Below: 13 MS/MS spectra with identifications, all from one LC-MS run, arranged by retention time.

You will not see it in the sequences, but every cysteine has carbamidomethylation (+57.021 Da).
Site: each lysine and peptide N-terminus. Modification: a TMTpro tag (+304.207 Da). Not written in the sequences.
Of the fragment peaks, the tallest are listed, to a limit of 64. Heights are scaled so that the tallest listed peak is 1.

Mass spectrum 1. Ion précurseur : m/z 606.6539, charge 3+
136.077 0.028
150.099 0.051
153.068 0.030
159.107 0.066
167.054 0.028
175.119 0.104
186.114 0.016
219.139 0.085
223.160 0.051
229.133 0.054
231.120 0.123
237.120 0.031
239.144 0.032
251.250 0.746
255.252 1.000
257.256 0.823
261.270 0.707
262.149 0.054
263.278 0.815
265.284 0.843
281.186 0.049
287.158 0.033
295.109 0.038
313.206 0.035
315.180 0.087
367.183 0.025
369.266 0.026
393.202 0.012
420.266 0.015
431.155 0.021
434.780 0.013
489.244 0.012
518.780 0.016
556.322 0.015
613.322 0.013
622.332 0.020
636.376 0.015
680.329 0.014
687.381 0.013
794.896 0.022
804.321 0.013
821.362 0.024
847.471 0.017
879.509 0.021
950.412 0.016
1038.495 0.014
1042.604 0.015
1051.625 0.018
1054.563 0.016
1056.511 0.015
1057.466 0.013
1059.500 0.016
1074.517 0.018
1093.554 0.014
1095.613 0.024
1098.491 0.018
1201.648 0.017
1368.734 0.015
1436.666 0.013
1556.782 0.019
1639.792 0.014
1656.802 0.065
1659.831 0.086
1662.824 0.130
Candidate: KMENCLGDSR
Estimated probability: 90%
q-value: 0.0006
Interpreted peaks:
175.12 y1
262.15 y2
369.27 b1²⁺
434.78 b2²⁺
556.32 b4²⁺
804.32 y7-NH3
821.36 y7
950.41 y8
1556.78 b8

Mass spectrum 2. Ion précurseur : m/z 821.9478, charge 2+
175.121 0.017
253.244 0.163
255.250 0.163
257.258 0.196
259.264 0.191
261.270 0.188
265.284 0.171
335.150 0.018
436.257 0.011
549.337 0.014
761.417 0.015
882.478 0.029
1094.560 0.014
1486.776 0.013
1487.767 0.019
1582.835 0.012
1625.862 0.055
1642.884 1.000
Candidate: MLPDKDCR
Estimated probability: 90%
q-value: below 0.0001
Interpreted peaks:
175.12 y1
335.15 y2
436.26 b1
549.34 b2
761.42 b4
882.48 y4
1094.56 y6
1642.88 p

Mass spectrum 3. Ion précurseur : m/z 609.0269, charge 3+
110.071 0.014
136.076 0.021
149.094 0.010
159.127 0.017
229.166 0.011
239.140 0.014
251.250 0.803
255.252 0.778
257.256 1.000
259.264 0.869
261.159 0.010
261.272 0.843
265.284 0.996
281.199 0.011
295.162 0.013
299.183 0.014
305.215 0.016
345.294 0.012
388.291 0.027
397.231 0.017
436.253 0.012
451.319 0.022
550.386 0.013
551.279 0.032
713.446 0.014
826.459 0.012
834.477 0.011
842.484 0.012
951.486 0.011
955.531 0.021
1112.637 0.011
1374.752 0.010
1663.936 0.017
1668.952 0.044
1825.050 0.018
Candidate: MDKEYVK
Estimated probability: 90%
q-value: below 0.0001
Interpreted peaks:
136.08 imm Y
305.22 cleaved tag
436.25 b1
451.32 y1
550.39 y2
551.28 b2
713.45 y3
842.48 y4
1374.75 b6

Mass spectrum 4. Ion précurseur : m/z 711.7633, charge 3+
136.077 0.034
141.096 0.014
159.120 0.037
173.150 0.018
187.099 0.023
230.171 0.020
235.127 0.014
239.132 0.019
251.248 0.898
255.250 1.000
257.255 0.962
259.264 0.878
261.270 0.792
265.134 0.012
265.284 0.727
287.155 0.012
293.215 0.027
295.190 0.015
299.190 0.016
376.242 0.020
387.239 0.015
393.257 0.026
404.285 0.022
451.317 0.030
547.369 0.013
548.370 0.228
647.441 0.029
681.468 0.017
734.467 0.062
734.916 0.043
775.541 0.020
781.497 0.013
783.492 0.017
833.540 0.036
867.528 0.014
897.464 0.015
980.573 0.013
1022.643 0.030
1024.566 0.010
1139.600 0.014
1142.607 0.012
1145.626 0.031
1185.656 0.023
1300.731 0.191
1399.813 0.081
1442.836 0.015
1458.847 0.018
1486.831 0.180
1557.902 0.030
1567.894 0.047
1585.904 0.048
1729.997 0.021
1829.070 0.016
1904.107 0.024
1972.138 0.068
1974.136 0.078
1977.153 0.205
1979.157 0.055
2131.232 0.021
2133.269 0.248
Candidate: VKGEYDVSVPK
Estimated probability: 90%
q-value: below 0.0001
Interpreted peaks:
136.08 imm Y
404.29 b1
451.32 y1
548.37 y2
647.44 y3
734.47 y4
734.92 b8-H2O²⁺
833.54 y5
1022.64 b4
1300.73 b6
1399.81 b7
1458.85 a8
1486.83 b8
1557.90 a9
1567.89 b9-H2O
1585.90 b9
1730.00 y10
2133.27 p

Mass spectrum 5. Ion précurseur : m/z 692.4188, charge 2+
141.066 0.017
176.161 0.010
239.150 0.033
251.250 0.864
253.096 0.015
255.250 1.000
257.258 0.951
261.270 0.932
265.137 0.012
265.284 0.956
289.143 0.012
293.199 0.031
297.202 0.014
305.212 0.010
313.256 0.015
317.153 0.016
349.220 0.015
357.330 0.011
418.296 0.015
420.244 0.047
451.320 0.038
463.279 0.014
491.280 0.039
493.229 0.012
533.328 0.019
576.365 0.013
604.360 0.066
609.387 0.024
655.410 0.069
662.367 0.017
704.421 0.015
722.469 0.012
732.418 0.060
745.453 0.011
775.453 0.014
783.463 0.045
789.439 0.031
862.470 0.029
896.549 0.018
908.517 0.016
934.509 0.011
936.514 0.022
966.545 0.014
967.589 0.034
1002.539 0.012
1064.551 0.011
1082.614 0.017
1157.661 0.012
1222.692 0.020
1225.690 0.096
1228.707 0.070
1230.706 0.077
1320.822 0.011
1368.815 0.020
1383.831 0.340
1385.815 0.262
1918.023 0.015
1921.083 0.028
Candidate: LDELSAK
Estimated probability: 90%
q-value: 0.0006
Interpreted peaks:
305.21 cleaved tag
418.30 b1
451.32 y1
533.33 b2
609.39 y3
662.37 b3
722.47 y4
775.45 b4
862.47 b5
966.55 y6
1383.83 p

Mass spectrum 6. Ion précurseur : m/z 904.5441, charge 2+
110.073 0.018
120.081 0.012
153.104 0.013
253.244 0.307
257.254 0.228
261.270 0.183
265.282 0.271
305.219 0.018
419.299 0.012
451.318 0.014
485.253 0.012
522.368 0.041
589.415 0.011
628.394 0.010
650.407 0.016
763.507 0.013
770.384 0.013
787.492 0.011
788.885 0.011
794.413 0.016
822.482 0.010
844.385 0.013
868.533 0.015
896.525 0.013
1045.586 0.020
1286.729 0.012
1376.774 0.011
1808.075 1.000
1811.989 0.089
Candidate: LLEQQELQAK
Estimated probability: 90%
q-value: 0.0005
Interpreted peaks:
451.32 y1
650.41 y3
763.51 y4
1045.59 b6
1286.73 b8
1808.08 p

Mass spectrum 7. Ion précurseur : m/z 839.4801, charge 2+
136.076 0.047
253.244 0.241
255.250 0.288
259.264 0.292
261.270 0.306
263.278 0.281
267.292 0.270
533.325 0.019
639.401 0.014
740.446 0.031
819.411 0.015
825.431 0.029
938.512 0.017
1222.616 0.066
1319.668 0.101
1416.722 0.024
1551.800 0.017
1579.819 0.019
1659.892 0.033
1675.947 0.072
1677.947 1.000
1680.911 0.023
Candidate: LDEYITTSK
Estimated probability: 90%
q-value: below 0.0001
Interpreted peaks:
136.08 imm Y
533.33 b2
639.40 y3
740.45 y4
825.43 b4
938.51 b5
1677.95 p

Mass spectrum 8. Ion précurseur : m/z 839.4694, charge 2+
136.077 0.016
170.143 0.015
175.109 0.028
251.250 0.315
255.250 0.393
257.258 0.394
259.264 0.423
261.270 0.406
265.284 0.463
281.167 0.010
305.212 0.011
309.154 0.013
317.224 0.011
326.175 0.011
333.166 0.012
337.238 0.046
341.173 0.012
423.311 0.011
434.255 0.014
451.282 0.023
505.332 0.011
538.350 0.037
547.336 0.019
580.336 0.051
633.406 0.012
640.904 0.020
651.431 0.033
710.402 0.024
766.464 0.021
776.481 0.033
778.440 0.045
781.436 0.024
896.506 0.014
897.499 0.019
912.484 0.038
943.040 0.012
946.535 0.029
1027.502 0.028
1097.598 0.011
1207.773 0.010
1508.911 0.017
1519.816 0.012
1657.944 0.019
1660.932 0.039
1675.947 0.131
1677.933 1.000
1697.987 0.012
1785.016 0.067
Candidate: ELYAMDISK
Estimated probability: 90%
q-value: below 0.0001
Interpreted peaks:
136.08 imm Y
305.21 cleaved tag
434.26 b1
538.35 y2
547.34 b2
651.43 y3
710.40 b3
766.46 y4
781.44 b4
897.50 y5
912.48 b5
1027.50 b6
1677.93 p
Apparently also in the isolation window: FQPTPAPVEDSVSSTTEAKPDLK (4+), giving b2 580.34, y4 776.48, b4 778.44, y10 1697.99, y11 1785.02

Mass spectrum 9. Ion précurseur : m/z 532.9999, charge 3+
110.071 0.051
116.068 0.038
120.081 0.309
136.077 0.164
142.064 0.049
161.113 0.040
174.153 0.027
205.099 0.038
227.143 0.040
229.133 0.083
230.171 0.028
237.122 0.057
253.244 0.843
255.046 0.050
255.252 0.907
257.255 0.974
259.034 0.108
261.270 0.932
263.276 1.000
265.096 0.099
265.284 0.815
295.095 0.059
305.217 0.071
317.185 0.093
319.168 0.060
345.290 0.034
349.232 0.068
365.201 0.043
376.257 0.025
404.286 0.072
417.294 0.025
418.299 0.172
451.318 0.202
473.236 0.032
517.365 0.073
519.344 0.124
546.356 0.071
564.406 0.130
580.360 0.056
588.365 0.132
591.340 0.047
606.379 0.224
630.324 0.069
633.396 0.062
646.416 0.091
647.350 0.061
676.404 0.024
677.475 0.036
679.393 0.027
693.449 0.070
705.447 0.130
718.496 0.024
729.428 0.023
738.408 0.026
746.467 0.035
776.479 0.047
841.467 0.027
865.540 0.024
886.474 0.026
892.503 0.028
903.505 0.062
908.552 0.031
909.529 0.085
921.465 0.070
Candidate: LTSVAQELK
Estimated probability: 90%
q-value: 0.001
Interpreted peaks:
305.22 cleaved tag
418.30 b1
451.32 y1
519.34 b2
564.41 y2
588.37 b3-H2O
606.38 b3
693.45 y3
705.45 b4
776.48 b5

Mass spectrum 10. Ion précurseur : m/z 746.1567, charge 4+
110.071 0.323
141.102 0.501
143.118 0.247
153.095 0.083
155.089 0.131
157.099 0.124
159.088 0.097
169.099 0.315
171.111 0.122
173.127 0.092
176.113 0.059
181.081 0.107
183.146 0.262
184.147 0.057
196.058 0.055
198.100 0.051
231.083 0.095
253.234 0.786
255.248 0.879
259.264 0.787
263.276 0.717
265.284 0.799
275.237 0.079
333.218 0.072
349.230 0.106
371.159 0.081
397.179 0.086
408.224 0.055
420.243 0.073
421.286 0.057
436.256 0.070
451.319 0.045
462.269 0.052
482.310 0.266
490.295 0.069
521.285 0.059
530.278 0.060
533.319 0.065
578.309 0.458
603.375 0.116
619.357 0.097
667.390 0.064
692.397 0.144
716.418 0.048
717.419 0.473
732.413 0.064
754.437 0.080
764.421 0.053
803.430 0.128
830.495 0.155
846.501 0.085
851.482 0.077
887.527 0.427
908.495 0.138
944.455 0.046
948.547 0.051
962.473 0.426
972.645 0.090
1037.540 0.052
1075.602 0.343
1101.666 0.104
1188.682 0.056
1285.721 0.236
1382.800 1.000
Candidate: DTGPATDPTGTPALPPLGATNLHPIPR
Estimated probability: 90%
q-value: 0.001
Interpreted peaks:
110.07 imm H
420.24 b1
436.26 internal PPLGA
482.31 y4
521.29 b2
578.31 b3
619.36 y5
846.50 y7
944.46 b7-H2O
962.47 b7
1075.60 y10
1188.68 y11
1285.72 y12
1382.80 y13
Apparently also in the isolation window: GAGIGGLGITVEGPSESK (3+), giving y1 451.32, b3 490.30, b4 603.38, y3 667.39, b6 717.42, y5 851.48, b8 887.53, y6 908.50, y7 1037.54

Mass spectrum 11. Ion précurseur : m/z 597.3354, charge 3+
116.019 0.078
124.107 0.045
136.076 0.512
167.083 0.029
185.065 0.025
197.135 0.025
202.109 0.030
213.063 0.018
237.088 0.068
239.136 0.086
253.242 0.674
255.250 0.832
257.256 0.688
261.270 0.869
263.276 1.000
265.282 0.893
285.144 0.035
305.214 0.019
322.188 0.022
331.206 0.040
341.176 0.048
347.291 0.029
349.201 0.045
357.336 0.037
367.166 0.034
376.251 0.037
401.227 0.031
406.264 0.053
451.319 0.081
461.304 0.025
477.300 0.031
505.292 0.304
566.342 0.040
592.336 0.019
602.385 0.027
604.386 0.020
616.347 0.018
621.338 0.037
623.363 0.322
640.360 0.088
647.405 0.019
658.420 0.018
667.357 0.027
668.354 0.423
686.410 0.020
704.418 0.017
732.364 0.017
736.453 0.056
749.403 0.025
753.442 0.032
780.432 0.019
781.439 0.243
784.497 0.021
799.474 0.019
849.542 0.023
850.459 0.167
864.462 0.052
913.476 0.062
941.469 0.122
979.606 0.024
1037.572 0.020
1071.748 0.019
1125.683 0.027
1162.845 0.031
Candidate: AEYLCLIGDK
Estimated probability: 99%
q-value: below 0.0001
Interpreted peaks:
136.08 imm Y
305.21 cleaved tag
376.25 b1
451.32 y1
477.30 a2
505.29 b2
566.34 y2
623.36 y3
640.36 a3
668.35 b3
736.45 y4
753.44 a4
781.44 b4
849.54 y5
913.48 a5
941.47 b5

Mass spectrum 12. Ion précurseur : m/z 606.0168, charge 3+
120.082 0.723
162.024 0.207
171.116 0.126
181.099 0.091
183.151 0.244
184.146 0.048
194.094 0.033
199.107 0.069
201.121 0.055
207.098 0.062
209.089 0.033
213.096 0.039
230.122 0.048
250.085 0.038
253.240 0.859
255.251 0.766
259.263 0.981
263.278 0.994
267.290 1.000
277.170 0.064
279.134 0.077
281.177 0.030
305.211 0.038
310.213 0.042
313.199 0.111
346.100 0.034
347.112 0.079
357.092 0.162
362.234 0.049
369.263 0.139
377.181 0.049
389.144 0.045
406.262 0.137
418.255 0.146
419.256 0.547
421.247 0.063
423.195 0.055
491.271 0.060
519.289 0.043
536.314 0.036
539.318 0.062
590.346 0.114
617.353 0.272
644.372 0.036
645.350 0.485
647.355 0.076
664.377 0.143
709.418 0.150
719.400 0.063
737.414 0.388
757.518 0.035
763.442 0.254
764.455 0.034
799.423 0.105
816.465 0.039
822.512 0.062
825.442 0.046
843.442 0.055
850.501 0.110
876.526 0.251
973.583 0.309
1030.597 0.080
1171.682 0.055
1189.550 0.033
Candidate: GGPEPTPLVQTFLR
Estimated probability: 99%
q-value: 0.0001
Interpreted peaks:
120.08 imm F
305.21 cleaved tag
310.21 internal PLV
362.23 b1
377.18 internal QTF
419.26 b2
519.29 y4-NH3
536.31 y4
539.32 internal PLVQT
617.35 a4
645.35 b4
647.36 y5-NH3
664.38 y5
763.44 y6
825.44 b6-H2O
843.44 b6
876.53 y7
973.58 y8
1171.68 y10

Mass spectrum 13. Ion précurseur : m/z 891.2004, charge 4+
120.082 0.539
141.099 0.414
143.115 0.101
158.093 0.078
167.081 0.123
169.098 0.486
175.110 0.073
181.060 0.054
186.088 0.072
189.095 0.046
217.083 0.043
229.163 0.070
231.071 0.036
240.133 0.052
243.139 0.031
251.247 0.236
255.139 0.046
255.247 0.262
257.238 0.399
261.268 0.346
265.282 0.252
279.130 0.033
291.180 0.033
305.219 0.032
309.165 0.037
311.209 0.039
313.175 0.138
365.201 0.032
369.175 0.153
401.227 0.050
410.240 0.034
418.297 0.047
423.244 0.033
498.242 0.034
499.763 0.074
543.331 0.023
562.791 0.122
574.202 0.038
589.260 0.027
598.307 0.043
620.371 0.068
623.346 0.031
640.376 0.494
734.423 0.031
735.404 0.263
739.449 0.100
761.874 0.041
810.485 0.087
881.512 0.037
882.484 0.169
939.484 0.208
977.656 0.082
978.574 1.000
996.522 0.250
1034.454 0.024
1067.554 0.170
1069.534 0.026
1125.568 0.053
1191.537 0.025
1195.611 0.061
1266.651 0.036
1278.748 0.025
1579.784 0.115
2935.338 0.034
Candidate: LAMDFGGAGAAQQGLTDSCQSGGVPAAVPSLAPR
Estimated probability: 90%
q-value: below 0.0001
Interpreted peaks:
120.08 imm F
158.09 y1-NH3
169.10 internal PA
186.09 internal QG
217.08 internal TD
240.13 internal PAA
418.30 b1
543.33 y5
620.37 b3
623.35 y6-NH3
640.38 y6
735.40 b4
739.45 y7
810.49 y8
881.51 y9
882.48 b5
939.48 b6
978.57 y10
996.52 b7
1067.55 b8
1195.61 b10
1266.65 b11
1579.78 b14

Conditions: Sample origin: Cricetulus griseus. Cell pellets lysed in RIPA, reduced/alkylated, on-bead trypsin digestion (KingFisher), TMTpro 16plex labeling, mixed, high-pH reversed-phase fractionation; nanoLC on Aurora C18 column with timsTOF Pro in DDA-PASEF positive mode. Sample conditions: run type: fraction series; strain: CHO-K1 GS; material: cells; extract: tryptic peptides, high pH reversed-phase fraction; fraction: fraction 3. Protein digestion was performed with trypsin. Mass spectrometer: timsTOF Pro.